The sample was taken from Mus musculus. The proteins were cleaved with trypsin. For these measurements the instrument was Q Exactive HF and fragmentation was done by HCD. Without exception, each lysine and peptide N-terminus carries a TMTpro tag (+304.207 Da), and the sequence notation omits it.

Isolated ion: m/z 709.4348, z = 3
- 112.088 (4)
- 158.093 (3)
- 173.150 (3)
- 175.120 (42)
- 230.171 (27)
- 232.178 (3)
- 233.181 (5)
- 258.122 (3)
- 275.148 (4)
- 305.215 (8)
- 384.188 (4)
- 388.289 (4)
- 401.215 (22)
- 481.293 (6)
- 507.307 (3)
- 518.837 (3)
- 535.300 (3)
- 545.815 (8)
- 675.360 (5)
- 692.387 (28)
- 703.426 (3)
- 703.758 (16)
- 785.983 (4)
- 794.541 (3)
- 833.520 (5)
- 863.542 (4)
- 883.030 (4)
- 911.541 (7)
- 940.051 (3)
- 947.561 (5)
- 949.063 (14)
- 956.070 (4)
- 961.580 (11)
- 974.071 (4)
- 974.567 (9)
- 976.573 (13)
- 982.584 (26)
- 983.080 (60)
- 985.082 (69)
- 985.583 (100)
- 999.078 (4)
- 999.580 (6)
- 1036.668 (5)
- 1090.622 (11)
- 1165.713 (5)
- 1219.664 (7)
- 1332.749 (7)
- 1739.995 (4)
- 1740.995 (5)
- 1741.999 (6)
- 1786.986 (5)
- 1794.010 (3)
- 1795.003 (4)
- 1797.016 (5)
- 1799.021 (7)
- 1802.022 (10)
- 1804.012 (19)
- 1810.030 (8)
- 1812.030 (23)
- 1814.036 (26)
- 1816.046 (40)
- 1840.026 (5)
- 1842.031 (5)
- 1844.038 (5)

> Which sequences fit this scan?
1. GKLEEQKPER, 0.99

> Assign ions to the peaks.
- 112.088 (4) [Imm-R-NH3]
- 158.093 (3) [y1-NH3]
- 173.150 (3) [none]
- 175.120 (42) [y1]
- 230.171 (27) [none]
- 232.178 (3) [none]
- 233.181 (5) [none]
- 258.122 (3) [none]
- 275.148 (4) [none]
- 305.215 (8) [whole tag]
- 384.188 (4) [y3-NH3]
- 388.289 (4) [none]
- 401.215 (22) [y3]
- 481.293 (6) [y5++]
- 507.307 (3) [none]
- 518.837 (3) [b4++]
- 535.300 (3) [none]
- 545.815 (8) [y6++]
- 675.360 (5) [none]
- 692.387 (28) [none]
- 703.426 (3) [parent-H2O+++]
- 703.758 (16) [parent-NH3+++]
- 785.983 (4) [none]
- 794.541 (3) [b2]
- 833.520 (5) [y4]
- 863.542 (4) [b7++]
- 883.030 (4) [y9++]
- 911.541 (7) [none]
- 940.051 (3) [none]
- 947.561 (5) [none]
- 949.063 (14) [none]
- 956.070 (4) [none]
- 961.580 (11) [y5]
- 974.071 (4) [none]
- 974.567 (9) [none]
- 976.573 (13) [none]
- 982.584 (26) [none]
- 983.080 (60) [none]
- 985.082 (69) [none]
- 985.583 (100) [none]
- 999.078 (4) [none]
- 999.580 (6) [none]
- 1036.668 (5) [b4]
- 1090.622 (11) [y6]
- 1165.713 (5) [b5]
- 1219.664 (7) [y7]
- 1332.749 (7) [y8]
- 1739.995 (4) [none]
- 1740.995 (5) [none]
- 1741.999 (6) [none]
- 1786.986 (5) [none]
- 1794.010 (3) [none]
- 1795.003 (4) [none]
- 1797.016 (5) [none]
- 1799.021 (7) [none]
- 1802.022 (10) [none]
- 1804.012 (19) [none]
- 1810.030 (8) [none]
- 1812.030 (23) [none]
- 1814.036 (26) [none]
- 1816.046 (40) [none]
- 1840.026 (5) [none]
- 1842.031 (5) [none]
- 1844.038 (5) [none]

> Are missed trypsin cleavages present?
Yes, 1: after K2.

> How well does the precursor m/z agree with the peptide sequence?
Referenced to the computed m/z of 709.4298, the error is +7.0 ppm.